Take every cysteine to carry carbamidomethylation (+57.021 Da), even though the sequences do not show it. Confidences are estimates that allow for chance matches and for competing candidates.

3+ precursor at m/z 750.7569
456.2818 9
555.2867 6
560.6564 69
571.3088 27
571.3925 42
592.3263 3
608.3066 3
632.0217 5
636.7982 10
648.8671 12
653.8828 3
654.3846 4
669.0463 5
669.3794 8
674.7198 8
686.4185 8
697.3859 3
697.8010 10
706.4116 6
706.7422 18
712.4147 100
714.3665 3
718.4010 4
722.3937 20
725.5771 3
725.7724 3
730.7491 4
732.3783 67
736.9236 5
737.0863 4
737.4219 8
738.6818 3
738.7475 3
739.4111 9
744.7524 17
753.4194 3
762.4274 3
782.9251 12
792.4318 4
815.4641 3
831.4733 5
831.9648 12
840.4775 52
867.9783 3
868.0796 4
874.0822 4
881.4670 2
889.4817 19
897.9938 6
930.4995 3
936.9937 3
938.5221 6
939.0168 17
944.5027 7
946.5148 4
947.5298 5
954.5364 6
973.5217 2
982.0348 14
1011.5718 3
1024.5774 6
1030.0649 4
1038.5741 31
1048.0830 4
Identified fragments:
  571.3925 y5
  686.4185 y6 +D
  815.4641 y7 +E
  944.5027 y8 +E
  648.8671 y11 2+ +PVR
  840.4775 y15 2+
  897.9938 y16 2+ +D
  947.5298 y17 2+ +V
  632.0217 y17 3+
  1011.5718 y18 2+ +K
  674.7198 y18 3+
  712.4147 y19 3+ +L
  456.2818 b4
  571.3088 b5 +D
  954.5364 b9
  653.8828 b12 2+ +PVR
  718.4010 b13 2+ +E
  782.9251 b14 2+ +E
  946.5148 b17 2+ +DVI
  982.0348 b18 2+ +A
  1038.5741 b19 2+ +I
  831.4733 y15-H2O 2+
  831.9648 y15-NH3 2+
  889.4817 y16-NH3 2+
  938.5221 y17-H2O 2+
  939.0168 y17-NH3 2+
  881.4670 b16-NH3 2+
  973.5217 b18-NH3 2+
  1030.0649 b19-NH3 2+
  744.7524 precursor-H2O 3+
  654.3846 b12 2+ isotope
Proposed sequence: DLKVDGGLRPVREEDVIAIR
Reliability: high
Modifications: none
Chemical formula: C97H168N30O31
Monoisotopic mass: 2249.2492 Da
Mass error: -0.1 ppm
Explained intensity: 59%
Cleavages seen: 13 of 19
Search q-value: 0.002
Observed mass: 2249.249 Da
Order not fixed by the main ion series: G6-R9, P10-R12, V16-I17

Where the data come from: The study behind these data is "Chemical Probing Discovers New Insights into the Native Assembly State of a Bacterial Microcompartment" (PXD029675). Material from Salmonella enterica subsp. enterica serovar Typhimurium str. LT2 was analysed. Conditions of this sample: strain: LT2; treatment: DSSO cross-linker. Enzyme: trypsin. The instrument was Orbitrap Fusion Lumos, and the fragmentation method was CID.